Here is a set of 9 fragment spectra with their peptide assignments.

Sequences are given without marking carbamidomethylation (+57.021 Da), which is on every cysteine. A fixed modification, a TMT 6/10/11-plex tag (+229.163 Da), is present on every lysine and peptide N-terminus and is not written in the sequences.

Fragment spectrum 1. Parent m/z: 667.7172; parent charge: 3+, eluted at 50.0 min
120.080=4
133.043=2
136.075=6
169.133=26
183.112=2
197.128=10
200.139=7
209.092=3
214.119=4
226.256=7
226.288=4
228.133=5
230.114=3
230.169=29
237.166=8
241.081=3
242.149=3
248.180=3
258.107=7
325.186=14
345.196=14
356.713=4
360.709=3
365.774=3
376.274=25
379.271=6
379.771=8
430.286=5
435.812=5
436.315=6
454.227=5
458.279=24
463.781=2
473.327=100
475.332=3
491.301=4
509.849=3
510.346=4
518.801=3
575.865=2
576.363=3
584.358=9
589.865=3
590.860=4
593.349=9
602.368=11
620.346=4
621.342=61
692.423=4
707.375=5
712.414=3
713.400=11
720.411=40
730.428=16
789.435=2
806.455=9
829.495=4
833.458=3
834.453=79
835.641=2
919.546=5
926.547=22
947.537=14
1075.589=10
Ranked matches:
1) DLYVNIQPVQEPK (confidence 0.99)
Modified residues: only the fixed ones
Precursor mass error: -2.5 ppm
Backbone bonds with an ion: 12 of 12
Measured neutral mass: 2000.130 Da
Residues whose order the peaks leave open: none
Identified fragments:
120.080=4 "?"
133.043=2 "?"
136.075=6 "immonium Y"
169.133=26 "internal PV-CO"
183.112=2 "?"
197.128=10 "internal PV"
200.139=7 "internal NI-CO"
209.092=3 "?"
214.119=4 "internal VN"
226.256=7 "?"
226.288=4 "?"
228.133=5 "internal NI"
230.114=3 "internal QE-CO"
230.169=29 "intact tag"
237.166=8 "y(2)++"
241.081=3 "?"
242.149=3 "internal IQ"
248.180=3 "?"
258.107=7 "internal QE"
325.186=14 "internal QPV"
345.196=14 "b(1)"
356.713=4 "y(4)-H2O++"
360.709=3 "?"
365.774=3 "?"
376.274=25 "y(1)"
379.271=6 "?"
379.771=8 "?"
430.286=5 "a(2)"
435.812=5 "?"
436.315=6 "?"
454.227=5 "internal PVQE"
458.279=24 "b(2)"
463.781=2 "y(6)++"
473.327=100 "y(2)"
475.332=3 "?"
491.301=4 "?"
509.849=3 "?"
510.346=4 "?"
518.801=3 "y(7)-H2O++"
575.865=2 "?"
576.363=3 "?"
584.358=9 "y(3)-H2O"
589.865=3 "?"
590.860=4 "?"
593.349=9 "a(3)"
602.368=11 "y(3)"
620.346=4 "?"
621.342=61 "b(3)"
692.423=4 "?"
707.375=5 "?"
712.414=3 "y(4)-H2O"
713.400=11 "y(4)-NH3"
720.411=40 "b(4)"
730.428=16 "y(4)"
789.435=2 "?"
806.455=9 "a(5)"
829.495=4 "y(5)"
833.458=3 "?"
834.453=79 "b(5)"
835.641=2 "?"
919.546=5 "a(6)"
926.547=22 "y(6)"
947.537=14 "b(6)"
1075.589=10 "b(7)"

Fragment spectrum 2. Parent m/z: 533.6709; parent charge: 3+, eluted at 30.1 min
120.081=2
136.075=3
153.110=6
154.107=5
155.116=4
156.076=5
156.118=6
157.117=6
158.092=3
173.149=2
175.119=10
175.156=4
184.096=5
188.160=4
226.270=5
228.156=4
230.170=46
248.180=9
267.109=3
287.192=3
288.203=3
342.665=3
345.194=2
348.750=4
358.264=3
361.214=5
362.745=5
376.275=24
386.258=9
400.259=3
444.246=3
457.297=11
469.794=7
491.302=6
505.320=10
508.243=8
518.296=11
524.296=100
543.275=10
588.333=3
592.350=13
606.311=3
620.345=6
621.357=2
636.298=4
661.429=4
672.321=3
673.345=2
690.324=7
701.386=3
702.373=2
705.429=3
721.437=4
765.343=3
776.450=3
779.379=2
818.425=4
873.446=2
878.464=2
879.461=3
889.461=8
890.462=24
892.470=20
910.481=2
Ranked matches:
1) KHVDWVK (confidence 0.90)
Modified residues: only the fixed ones
Precursor mass error: -0.3 ppm
Backbone bonds with an ion: 4 of 6
Measured neutral mass: 1597.991 Da
Residues whose order the peaks leave open: K1-H2, W5-V6
Identified fragments:
120.081=2 "?"
136.075=3 "?"
153.110=6 "?"
154.107=5 "?"
155.116=4 "?"
156.076=5 "?"
156.118=6 "?"
157.117=6 "?"
158.092=3 "?"
173.149=2 "?"
175.119=10 "?"
175.156=4 "?"
184.096=5 "?"
188.160=4 "?"
226.270=5 "?"
228.156=4 "?"
230.170=46 "intact tag"
248.180=9 "?"
267.109=3 "?"
287.192=3 "?"
288.203=3 "?"
342.665=3 "?"
345.194=2 "?"
348.750=4 "?"
358.264=3 "y(1)-H2O"
361.214=5 "?"
362.745=5 "b(2)++"
376.275=24 "y(1)"
386.258=9 "?"
400.259=3 "?"
444.246=3 "?"
457.297=11 "?"
469.794=7 "b(4)++"
491.302=6 "?"
505.320=10 "?"
508.243=8 "?"
518.296=11 "?"
524.296=100 "?"
543.275=10 "?"
588.333=3 "?"
592.350=13 "?"
606.311=3 "?"
620.345=6 "?"
621.357=2 "?"
636.298=4 "?"
661.429=4 "y(3)"
672.321=3 "?"
673.345=2 "?"
690.324=7 "?"
701.386=3 "?"
702.373=2 "?"
705.429=3 "?"
721.437=4 "?"
765.343=3 "?"
776.450=3 "y(4)"
779.379=2 "?"
818.425=4 "?"
873.446=2 "?"
878.464=2 "?"
879.461=3 "?"
889.461=8 "?"
890.462=24 "?"
892.470=20 "?"
910.481=2 "?"

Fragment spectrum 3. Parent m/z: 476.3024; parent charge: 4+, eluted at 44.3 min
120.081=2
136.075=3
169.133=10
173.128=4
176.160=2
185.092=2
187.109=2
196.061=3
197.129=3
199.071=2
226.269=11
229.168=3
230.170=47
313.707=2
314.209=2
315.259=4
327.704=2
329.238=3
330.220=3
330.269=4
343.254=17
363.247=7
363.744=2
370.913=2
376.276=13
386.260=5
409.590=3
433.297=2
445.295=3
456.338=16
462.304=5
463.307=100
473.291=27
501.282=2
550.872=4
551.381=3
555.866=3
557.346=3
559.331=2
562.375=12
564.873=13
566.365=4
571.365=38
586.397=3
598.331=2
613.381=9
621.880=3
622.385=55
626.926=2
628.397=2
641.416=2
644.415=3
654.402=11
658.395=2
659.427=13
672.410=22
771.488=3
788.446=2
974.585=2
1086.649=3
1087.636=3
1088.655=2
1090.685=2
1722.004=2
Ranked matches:
1) LIDTVKDPVSK (confidence 0.99)
Modified residues: only the fixed ones
Precursor mass error: -0.1 ppm
Backbone bonds with an ion: 10 of 10
Measured neutral mass: 1901.180 Da
Residues whose order the peaks leave open: none
Identified fragments:
120.081=2 "?"
136.075=3 "?"
169.133=10 "internal PV-CO"
173.128=4 "?"
176.160=2 "?"
185.092=2 "?"
187.109=2 "internal VS"
196.061=3 "?"
197.129=3 "internal PV"
199.071=2 "?"
226.269=11 "?"
229.168=3 "?"
230.170=47 "intact tag"
313.707=2 "?"
314.209=2 "?"
315.259=4 "a(1)"
327.704=2 "?"
329.238=3 "?"
330.220=3 "y(4)++"
330.269=4 "?"
343.254=17 "b(1)"
363.247=7 "?"
363.744=2 "?"
370.913=2 "?"
376.276=13 "y(1)"
386.260=5 "?"
409.590=3 "?"
433.297=2 "?"
445.295=3 "y(2)-H2O"
456.338=16 "b(2)"
462.304=5 "?"
463.307=100 "y(2)"
473.291=27 "internal KD"
501.282=2 "?"
550.872=4 "?"
551.381=3 "?"
555.866=3 "b(6)-H2O++"
557.346=3 "?"
559.331=2 "?"
562.375=12 "y(3)"
564.873=13 "b(6)++"
566.365=4 "y(6)++"
571.365=38 "b(3)"
586.397=3 "?"
598.331=2 "?"
613.381=9 "b(7)-H2O++"
621.880=3 "?"
622.385=55 "b(7)++"
626.926=2 "?"
628.397=2 "?"
641.416=2 "y(4)-H2O"
644.415=3 "a(4)"
654.402=11 "b(4)-H2O"
658.395=2 "?"
659.427=13 "y(4)"
672.410=22 "b(4)"
771.488=3 "b(5)"
788.446=2 "?"
974.585=2 "?"
1086.649=3 "?"
1087.636=3 "?"
1088.655=2 "?"
1090.685=2 "?"
1722.004=2 "?"

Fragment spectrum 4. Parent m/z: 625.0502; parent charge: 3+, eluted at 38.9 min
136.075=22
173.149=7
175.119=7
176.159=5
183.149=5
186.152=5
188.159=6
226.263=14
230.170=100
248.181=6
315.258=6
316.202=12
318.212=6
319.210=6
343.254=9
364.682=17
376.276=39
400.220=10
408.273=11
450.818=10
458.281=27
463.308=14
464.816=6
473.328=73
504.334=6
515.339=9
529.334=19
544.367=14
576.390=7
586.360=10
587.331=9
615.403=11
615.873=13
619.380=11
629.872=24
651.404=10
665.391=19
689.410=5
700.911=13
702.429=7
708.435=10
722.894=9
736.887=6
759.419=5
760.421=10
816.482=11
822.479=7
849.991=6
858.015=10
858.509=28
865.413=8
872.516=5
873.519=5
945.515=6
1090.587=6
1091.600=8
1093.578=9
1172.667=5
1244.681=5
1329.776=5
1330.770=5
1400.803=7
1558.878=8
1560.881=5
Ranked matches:
1) LDKLENSAAPK (confidence 0.99)
Modified residues: only the fixed ones
Precursor mass error: -0.1 ppm
Backbone bonds with an ion: 10 of 10
Measured neutral mass: 1872.129 Da
Residues whose order the peaks leave open: none
Identified fragments:
136.075=22 "?"
173.149=7 "?"
175.119=7 "?"
176.159=5 "?"
183.149=5 "?"
186.152=5 "?"
188.159=6 "?"
226.263=14 "?"
230.170=100 "intact tag"
248.181=6 "?"
315.258=6 "a(1)"
316.202=12 "?"
318.212=6 "?"
319.210=6 "?"
343.254=9 "b(1)"
364.682=17 "?"
376.276=39 "y(1)"
400.220=10 "?"
408.273=11 "b(3)++"
450.818=10 "?"
458.281=27 "b(2)"
463.308=14 "?"
464.816=6 "b(4)++"
473.328=73 "y(2)"
504.334=6 "?"
515.339=9 "?"
529.334=19 "b(5)++"
544.367=14 "y(3)"
576.390=7 "?"
586.360=10 "b(6)++"
587.331=9 "?"
615.403=11 "y(4)"
615.873=13 "?"
619.380=11 "precursor-NH3+++"
629.872=24 "b(7)++"
651.404=10 "?"
665.391=19 "b(8)++"
689.410=5 "?"
700.911=13 "b(9)++"
702.429=7 "y(5)"
708.435=10 "y(9)++"
722.894=9 "?"
736.887=6 "?"
759.419=5 "?"
760.421=10 "?"
816.482=11 "y(6)"
822.479=7 "?"
849.991=6 "?"
858.015=10 "?"
858.509=28 "?"
865.413=8 "?"
872.516=5 "?"
873.519=5 "?"
945.515=6 "y(7)"
1090.587=6 "?"
1091.600=8 "?"
1093.578=9 "?"
1172.667=5 "?"
1244.681=5 "?"
1329.776=5 "b(8)"
1330.770=5 "b(8) iso1"
1400.803=7 "b(9)"
1558.878=8 "?"
1560.881=5 "?"

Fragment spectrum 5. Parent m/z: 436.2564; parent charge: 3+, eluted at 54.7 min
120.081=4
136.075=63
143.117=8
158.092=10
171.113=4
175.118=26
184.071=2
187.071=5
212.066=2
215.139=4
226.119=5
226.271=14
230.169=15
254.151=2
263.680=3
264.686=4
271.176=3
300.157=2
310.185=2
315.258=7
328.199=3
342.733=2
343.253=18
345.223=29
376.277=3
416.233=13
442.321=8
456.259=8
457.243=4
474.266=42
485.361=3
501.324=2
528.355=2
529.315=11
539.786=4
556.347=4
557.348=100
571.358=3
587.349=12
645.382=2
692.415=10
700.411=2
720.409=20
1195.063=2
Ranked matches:
1) LVDYLEGIR (confidence 0.99)
Modified residues: only the fixed ones
Precursor mass error: -1.7 ppm
Backbone bonds with an ion: 7 of 8
Measured neutral mass: 1305.747 Da
Residues whose order the peaks leave open: G7-I8
Identified fragments:
120.081=4 "?"
136.075=63 "immonium Y"
143.117=8 "internal GI-CO"
158.092=10 "y(1)-NH3"
171.113=4 "internal GI"
175.118=26 "y(1)"
184.071=2 "?"
187.071=5 "internal EG"
212.066=2 "?"
215.139=4 "?"
226.119=5 "?"
226.271=14 "?"
230.169=15 "intact tag"
254.151=2 "?"
263.680=3 "?"
264.686=4 "?"
271.176=3 "y(2)-NH3"
300.157=2 "internal LEG"
310.185=2 "?"
315.258=7 "a(1)"
328.199=3 "y(3)-NH3"
342.733=2 "?"
343.253=18 "b(1)"
345.223=29 "y(3)"
376.277=3 "?"
416.233=13 "?"
442.321=8 "b(2)"
456.259=8 "y(4)-H2O"
457.243=4 "y(4)-NH3"
474.266=42 "y(4)"
485.361=3 "?"
501.324=2 "?"
528.355=2 "?"
529.315=11 "?"
539.786=4 "?"
556.347=4 "?"
557.348=100 "b(3)"
571.358=3 "?"
587.349=12 "y(5)"
645.382=2 "?"
692.415=10 "a(4)"
700.411=2 "?"
720.409=20 "b(4)"
1195.063=2 "?"

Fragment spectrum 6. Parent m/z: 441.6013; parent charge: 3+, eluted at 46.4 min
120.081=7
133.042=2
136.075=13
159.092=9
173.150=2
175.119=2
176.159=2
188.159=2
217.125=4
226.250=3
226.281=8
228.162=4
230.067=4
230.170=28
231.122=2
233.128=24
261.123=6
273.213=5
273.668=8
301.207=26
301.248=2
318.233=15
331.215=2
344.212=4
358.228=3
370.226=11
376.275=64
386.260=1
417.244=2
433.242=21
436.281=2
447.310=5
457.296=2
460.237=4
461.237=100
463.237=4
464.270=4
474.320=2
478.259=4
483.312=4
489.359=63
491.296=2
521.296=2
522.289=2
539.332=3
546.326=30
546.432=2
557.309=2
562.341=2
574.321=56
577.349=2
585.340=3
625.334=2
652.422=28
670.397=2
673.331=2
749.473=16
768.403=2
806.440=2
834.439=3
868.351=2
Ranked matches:
1) ACIPYLK (confidence 0.99)
Modified residues: only the fixed ones
Precursor mass error: -1.0 ppm
Backbone bonds with an ion: 6 of 6
Measured neutral mass: 1321.782 Da
Residues whose order the peaks leave open: none
Identified fragments:
120.081=7 "?"
133.042=2 "immonium C(cam)"
136.075=13 "immonium Y"
159.092=9 "?"
173.150=2 "?"
175.119=2 "?"
176.159=2 "?"
188.159=2 "?"
217.125=4 "?"
226.250=3 "?"
226.281=8 "?"
228.162=4 "?"
230.067=4 "?"
230.170=28 "intact tag"
231.122=2 "?"
233.128=24 "internal PY-CO"
261.123=6 "internal PY"
273.213=5 "a(1)"
273.668=8 "?"
301.207=26 "b(1)"
301.248=2 "?"
318.233=15 "?"
331.215=2 "?"
344.212=4 "?"
358.228=3 "?"
370.226=11 "?"
376.275=64 "y(1)"
386.260=1 "?"
417.244=2 "?"
433.242=21 "a(2)"
436.281=2 "?"
447.310=5 "?"
457.296=2 "?"
460.237=4 "?"
461.237=100 "b(2)"
463.237=4 "?"
464.270=4 "?"
474.320=2 "?"
478.259=4 "?"
483.312=4 "?"
489.359=63 "y(2)"
491.296=2 "?"
521.296=2 "?"
522.289=2 "?"
539.332=3 "?"
546.326=30 "a(3)"
546.432=2 "?"
557.309=2 "?"
562.341=2 "?"
574.321=56 "b(3)"
577.349=2 "?"
585.340=3 "?"
625.334=2 "?"
652.422=28 "y(3)"
670.397=2 "?"
673.331=2 "?"
749.473=16 "y(4)"
768.403=2 "?"
806.440=2 "a(5)"
834.439=3 "b(5)"
868.351=2 "?"

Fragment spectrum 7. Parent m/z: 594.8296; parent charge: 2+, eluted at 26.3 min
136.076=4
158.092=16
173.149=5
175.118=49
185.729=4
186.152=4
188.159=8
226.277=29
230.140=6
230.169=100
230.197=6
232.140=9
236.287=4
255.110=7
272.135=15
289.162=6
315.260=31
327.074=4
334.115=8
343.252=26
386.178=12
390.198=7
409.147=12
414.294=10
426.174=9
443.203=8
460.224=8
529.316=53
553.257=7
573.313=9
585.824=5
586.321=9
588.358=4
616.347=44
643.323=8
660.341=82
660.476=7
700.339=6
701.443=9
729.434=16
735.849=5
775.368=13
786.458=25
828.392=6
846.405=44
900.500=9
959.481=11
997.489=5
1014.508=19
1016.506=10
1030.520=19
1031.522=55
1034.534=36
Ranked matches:
1) IADSIGNNR (confidence 0.99)
Modified residues: only the fixed ones
Precursor mass error: -1.3 ppm
Backbone bonds with an ion: 8 of 8
Measured neutral mass: 1187.645 Da
Residues whose order the peaks leave open: none
Identified fragments:
136.076=4 "?"
158.092=16 "y(1)-NH3"
173.149=5 "?"
175.118=49 "y(1)"
185.729=4 "?"
186.152=4 "?"
188.159=8 "?"
226.277=29 "?"
230.140=6 "?"
230.169=100 "intact tag"
230.197=6 "?"
232.140=9 "?"
236.287=4 "?"
255.110=7 "?"
272.135=15 "y(2)-NH3"
289.162=6 "y(2)"
315.260=31 "a(1)"
327.074=4 "?"
334.115=8 "?"
343.252=26 "b(1)"
386.178=12 "y(3)-NH3"
390.198=7 "?"
409.147=12 "?"
414.294=10 "b(2)"
426.174=9 "?"
443.203=8 "y(4)-NH3"
460.224=8 "y(4)"
529.316=53 "b(3)"
553.257=7 "?"
573.313=9 "y(5)"
585.824=5 "precursor-H2O++"
586.321=9 "precursor-NH3++"
588.358=4 "a(4)"
616.347=44 "b(4)"
643.323=8 "y(6)-NH3"
660.341=82 "y(6)"
660.476=7 "?"
700.339=6 "?"
701.443=9 "a(5)"
729.434=16 "b(5)"
735.849=5 "?"
775.368=13 "y(7)"
786.458=25 "b(6)"
828.392=6 "y(8)-H2O"
846.405=44 "y(8)"
900.500=9 "b(7)"
959.481=11 "?"
997.489=5 "?"
1014.508=19 "?"
1016.506=10 "?"
1030.520=19 "?"
1031.522=55 "?"
1034.534=36 "?"

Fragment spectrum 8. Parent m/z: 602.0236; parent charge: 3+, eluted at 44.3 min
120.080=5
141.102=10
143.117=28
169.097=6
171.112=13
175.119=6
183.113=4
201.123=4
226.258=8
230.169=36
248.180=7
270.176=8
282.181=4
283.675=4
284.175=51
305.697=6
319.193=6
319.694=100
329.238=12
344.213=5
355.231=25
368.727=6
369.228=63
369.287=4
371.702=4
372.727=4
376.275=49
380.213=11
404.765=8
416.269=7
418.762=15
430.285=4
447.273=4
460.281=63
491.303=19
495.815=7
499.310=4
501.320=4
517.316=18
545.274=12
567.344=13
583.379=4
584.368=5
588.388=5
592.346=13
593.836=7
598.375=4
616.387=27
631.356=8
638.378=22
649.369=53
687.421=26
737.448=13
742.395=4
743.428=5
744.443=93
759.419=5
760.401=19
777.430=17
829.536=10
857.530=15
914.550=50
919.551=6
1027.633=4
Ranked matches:
1) VSTVAGIGIQGTDK (confidence 0.99)
Modified residues: only the fixed ones
Precursor mass error: -1.0 ppm
Backbone bonds with an ion: 13 of 13
Measured neutral mass: 1803.049 Da
Residues whose order the peaks leave open: none
Identified fragments:
120.080=5 "?"
141.102=10 "?"
143.117=28 "internal VA-CO"
169.097=6 "?"
171.112=13 "internal VA"
175.119=6 "?"
183.113=4 "internal TV-H2O"
201.123=4 "internal TV"
226.258=8 "?"
230.169=36 "intact tag"
248.180=7 "?"
270.176=8 "?"
282.181=4 "?"
283.675=4 "?"
284.175=51 "?"
305.697=6 "?"
319.193=6 "?"
319.694=100 "?"
329.238=12 "b(1)"
344.213=5 "?"
355.231=25 "?"
368.727=6 "?"
369.228=63 "?"
369.287=4 "?"
371.702=4 "?"
372.727=4 "?"
376.275=49 "y(1)"
380.213=11 "y(5)-H2O++"
404.765=8 "?"
416.269=7 "b(2)"
418.762=15 "?"
430.285=4 "?"
447.273=4 "?"
460.281=63 "?"
491.303=19 "y(2)"
495.815=7 "?"
499.310=4 "b(3)-H2O"
501.320=4 "?"
517.316=18 "b(3)"
545.274=12 "?"
567.344=13 "?"
583.379=4 "?"
584.368=5 "?"
588.388=5 "a(4)"
592.346=13 "y(3)"
593.836=7 "?"
598.375=4 "b(4)-H2O"
616.387=27 "b(4)"
631.356=8 "y(4)-H2O"
638.378=22 "?"
649.369=53 "y(4)"
687.421=26 "b(5)"
737.448=13 "?"
742.395=4 "?"
743.428=5 "?"
744.443=93 "b(6)"
759.419=5 "y(5)-H2O"
760.401=19 "y(5)-NH3"
777.430=17 "y(5)"
829.536=10 "a(7)"
857.530=15 "b(7)"
914.550=50 "b(8)"
919.551=6 "?"
1027.633=4 "b(9)"

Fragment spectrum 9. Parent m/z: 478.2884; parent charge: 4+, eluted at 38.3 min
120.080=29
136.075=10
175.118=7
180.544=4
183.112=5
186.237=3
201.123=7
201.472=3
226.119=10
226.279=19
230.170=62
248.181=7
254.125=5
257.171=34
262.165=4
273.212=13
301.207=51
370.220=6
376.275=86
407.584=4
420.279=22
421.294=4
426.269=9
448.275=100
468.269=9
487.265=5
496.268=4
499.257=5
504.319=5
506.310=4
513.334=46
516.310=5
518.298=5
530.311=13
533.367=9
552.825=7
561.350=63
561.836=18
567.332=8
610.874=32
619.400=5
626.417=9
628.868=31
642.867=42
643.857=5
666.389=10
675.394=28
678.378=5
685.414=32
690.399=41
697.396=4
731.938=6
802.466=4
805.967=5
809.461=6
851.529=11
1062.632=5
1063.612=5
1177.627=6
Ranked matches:
1) AFLEVNRPQIHK (confidence 0.99)
Modified residues: only the fixed ones
Precursor mass error: -3.1 ppm
Backbone bonds with an ion: 9 of 11
Measured neutral mass: 1909.124 Da
Residues whose order the peaks leave open: V5-N6, P8-Q9
Identified fragments:
120.080=29 "immonium F"
136.075=10 "?"
175.118=7 "?"
180.544=4 "?"
183.112=5 "?"
186.237=3 "?"
201.123=7 "?"
201.472=3 "?"
226.119=10 "internal PQ"
226.279=19 "?"
230.170=62 "intact tag"
248.181=7 "?"
254.125=5 "?"
257.171=34 "y(2)++"
262.165=4 "?"
273.212=13 "a(1)"
301.207=51 "b(1)"
370.220=6 "internal VNR"
376.275=86 "y(1)"
407.584=4 "y(8)+++"
420.279=22 "a(2)"
421.294=4 "?"
426.269=9 "y(5)++"
448.275=100 "b(2)"
468.269=9 "?"
487.265=5 "?"
496.268=4 "?"
499.257=5 "?"
504.319=5 "y(6)++"
506.310=4 "?"
513.334=46 "y(2)"
516.310=5 "?"
518.298=5 "?"
530.311=13 "b(7)++"
533.367=9 "a(3)"
552.825=7 "y(7)-NH3++"
561.350=63 "?"
561.836=18 "?"
567.332=8 "?"
610.874=32 "y(8)++"
619.400=5 "?"
626.417=9 "y(3)"
628.868=31 "?"
642.867=42 "b(9)++"
643.857=5 "?"
666.389=10 "y(9)-H2O++"
675.394=28 "y(9)++"
678.378=5 "?"
685.414=32 "?"
690.399=41 "b(4)"
697.396=4 "?"
731.938=6 "y(10)++"
802.466=4 "?"
805.967=5 "?"
809.461=6 "?"
851.529=11 "y(5)"
1062.632=5 "?"
1063.612=5 "?"
1177.627=6 "?"

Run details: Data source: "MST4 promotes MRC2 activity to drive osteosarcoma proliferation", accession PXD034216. The analysed material came from Homo sapiens. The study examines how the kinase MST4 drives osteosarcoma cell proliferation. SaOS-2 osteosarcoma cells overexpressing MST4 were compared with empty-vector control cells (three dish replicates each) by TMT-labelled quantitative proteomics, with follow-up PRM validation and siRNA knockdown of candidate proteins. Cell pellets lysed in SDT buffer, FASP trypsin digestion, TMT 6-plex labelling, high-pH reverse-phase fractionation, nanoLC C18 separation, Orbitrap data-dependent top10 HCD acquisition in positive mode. The sample: strain: SaOS-2; material: osteosarcoma cells; tmt mix: MST4 overexpression and empty vector control, three replicates each. The peptides come from proteins digested with trypsin. How were the spectra acquired? On Orbitrap Fusion, using HCD.